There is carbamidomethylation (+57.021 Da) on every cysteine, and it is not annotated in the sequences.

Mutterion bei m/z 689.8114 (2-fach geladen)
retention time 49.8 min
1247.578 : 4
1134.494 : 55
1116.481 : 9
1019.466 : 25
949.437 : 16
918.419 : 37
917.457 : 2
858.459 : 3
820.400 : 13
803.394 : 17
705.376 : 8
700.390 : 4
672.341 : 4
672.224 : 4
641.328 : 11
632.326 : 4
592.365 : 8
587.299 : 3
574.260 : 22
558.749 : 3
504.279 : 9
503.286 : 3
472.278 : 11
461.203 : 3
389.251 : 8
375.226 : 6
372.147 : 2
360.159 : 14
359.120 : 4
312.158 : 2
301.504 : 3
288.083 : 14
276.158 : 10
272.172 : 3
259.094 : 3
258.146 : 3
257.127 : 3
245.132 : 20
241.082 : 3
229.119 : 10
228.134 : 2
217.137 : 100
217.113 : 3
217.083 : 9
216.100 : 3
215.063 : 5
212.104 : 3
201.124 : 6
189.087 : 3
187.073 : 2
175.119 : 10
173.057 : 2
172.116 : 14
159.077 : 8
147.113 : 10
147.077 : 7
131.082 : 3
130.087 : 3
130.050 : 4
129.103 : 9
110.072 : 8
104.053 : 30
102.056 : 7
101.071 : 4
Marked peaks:
147.113: y1 +K
276.158: y2 +E
375.226: y3 +V
503.286: y4 +Q
632.326: y5 +E
803.394: y7 +GN
918.419: y8 +D
1019.466: y9 +T
1134.494: y10 +D
1247.578: y11 +L
245.132: b2 +ML
360.159: b3 +D
461.203: b4 +T
129.103: y1-H2O
130.087: y1-NH3
258.146: y2-H2O
1116.481: y10-H2O
558.749: y10-H2O++
217.137: a2
173.057: internal DG
189.087: internal DT-CO
201.124: internal LD-CO
217.083: internal DT
228.134: internal QV
229.119: internal LD
101.071: Imm-Q
102.056: Imm-E
104.053: Imm-M
Proposed sequence: MLDTDGNEQVEK
Assignment confidence: very strong, 99%
PTMs: none
Theoretical neutral mass: 1377.6082 Da
Mass error: +0.0 ppm
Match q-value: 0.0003
Source protein: Mitochondrial calcium uptake 2 (MICU2, E1C179)
Protein's organism: Gallus gallus
Neutral mass: 1377.608 Da

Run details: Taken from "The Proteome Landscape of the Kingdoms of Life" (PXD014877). Conditions of this sample: organism: Gallus gallus; fraction: high-pH fraction 7. Digestion was done with trypsin. Spectra were recorded on Q Exactive using HCD fragmentation.